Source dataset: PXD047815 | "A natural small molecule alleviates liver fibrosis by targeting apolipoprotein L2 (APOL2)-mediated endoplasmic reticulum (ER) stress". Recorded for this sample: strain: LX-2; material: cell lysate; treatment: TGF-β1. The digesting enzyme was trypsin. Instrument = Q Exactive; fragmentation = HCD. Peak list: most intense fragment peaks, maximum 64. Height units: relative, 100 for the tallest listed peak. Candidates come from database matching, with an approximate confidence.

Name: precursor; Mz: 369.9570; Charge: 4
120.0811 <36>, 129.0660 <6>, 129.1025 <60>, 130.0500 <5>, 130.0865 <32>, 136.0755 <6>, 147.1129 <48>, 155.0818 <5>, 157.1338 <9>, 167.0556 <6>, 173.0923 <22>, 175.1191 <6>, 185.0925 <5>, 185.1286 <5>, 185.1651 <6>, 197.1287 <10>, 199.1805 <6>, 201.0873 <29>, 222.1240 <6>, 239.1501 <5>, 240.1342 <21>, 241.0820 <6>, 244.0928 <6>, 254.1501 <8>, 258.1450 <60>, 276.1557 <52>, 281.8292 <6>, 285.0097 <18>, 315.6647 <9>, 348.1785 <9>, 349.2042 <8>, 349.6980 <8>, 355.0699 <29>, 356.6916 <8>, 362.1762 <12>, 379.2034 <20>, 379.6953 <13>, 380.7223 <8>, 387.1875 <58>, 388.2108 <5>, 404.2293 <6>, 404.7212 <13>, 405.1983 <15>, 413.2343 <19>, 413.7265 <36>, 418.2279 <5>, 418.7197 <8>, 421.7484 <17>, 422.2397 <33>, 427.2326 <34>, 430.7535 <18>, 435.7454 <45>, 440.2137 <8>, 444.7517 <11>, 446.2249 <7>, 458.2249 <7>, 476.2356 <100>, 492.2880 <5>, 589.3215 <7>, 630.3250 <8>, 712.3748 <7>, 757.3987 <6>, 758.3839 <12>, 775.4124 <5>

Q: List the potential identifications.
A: QKKFDQLLAEEK
Est. probability: 99%

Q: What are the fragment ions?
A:
  476.2356 y_4
  129.1025 y_1-H2O
  258.1450 y_2-H2O
  387.1875 y_3-H2O
  276.1557 y_2
  147.1129 y_1
  435.7454 b_7-H2O^2
  120.0811 b_2-H2O^2
  130.0865 y_1-NH3
  201.0873 internal-AE
  173.0923 internal-AE-CO
  240.1342 b_2-NH3
  379.2034 b_6-H2O^2
  405.1983 y_3
  379.6953 b_6-NH3^2
  758.3839 b_6-NH3
  444.7517 b_7^2
  315.6647 b_5-NH3^2
  157.1338 internal-LA-CO
  630.3250 b_5-NH3
  458.2249 y_4-H2O
  589.3215 y_5
  757.3987 b_6-H2O
  244.0928 internal-DQ
  185.1286 internal-LA
  492.2880 b_8-H2O^2
  239.1501 b_2-H2O
  388.2108 b_6^2
  775.4124 b_6

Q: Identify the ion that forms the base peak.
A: m/z 476.2356 is assigned as y_4, that is, the last 4 residues (AEEK), charge 1+.

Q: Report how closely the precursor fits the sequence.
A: Error +0.3 ppm vs. calculated m/z 369.9569.